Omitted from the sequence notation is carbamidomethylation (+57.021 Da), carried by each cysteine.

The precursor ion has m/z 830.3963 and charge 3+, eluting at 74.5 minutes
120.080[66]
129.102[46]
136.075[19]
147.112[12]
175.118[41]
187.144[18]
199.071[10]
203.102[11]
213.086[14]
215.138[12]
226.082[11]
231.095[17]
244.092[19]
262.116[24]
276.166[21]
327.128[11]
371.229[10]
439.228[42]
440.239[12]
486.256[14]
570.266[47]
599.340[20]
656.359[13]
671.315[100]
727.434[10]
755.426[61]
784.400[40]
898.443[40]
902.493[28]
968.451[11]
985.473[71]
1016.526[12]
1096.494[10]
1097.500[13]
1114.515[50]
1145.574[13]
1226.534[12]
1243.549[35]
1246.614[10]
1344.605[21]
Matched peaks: [(175.118, "y1"), (276.166, "y2"), (439.228, "y3"), (570.266, "y4"), (671.315, "y5"), (784.400, "y6"), (898.443, "y7"), (985.473, "y8"), (1114.515, "y9"), (1243.549, "y10"), (1344.605, "y11"), (371.229, "b3"), (486.256, "b4"), (599.340, "b5"), (656.359, "b6"), (755.426, "b7"), (902.493, "b8"), (1016.526, "b9"), (1145.574, "b10"), (1246.614, "b11"), (968.451, "y8-NH3"), (1096.494, "y9-H2O"), (1097.500, "y9-NH3"), (1226.534, "y10-NH3"), (727.434, "a7"), (187.144, "internal LT-CO"), (203.102, "internal ET-CO"), (213.086, "internal ET-H2O"), (215.138, "internal LT"), (226.082, "internal NE-H2O"), (231.095, "internal ET"), (244.092, "internal NE"), (262.116, "internal FN"), (120.080, "imm F"), (136.075, "imm Y")]
Peptide matches:
  KLEDLGVFNETEESNLTMYTR: 99%
Modifications: none | Chemical formula: C107H169N27O39S | Calculated monoisotopic mass: 2488.1792 Da | Mass error: -4.9 ppm | Matched intensity: 91% | Source protein: ATPase family AAA domain-containing protein 2 (Atad2, G3X963) | Protein's organism: Mus musculus

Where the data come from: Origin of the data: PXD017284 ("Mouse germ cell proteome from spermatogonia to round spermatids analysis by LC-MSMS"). organism=Mus musculus. Digestion: trypsin. Tandem mass spectra were obtained on Q Exactive HF by means of HCD fragmentation.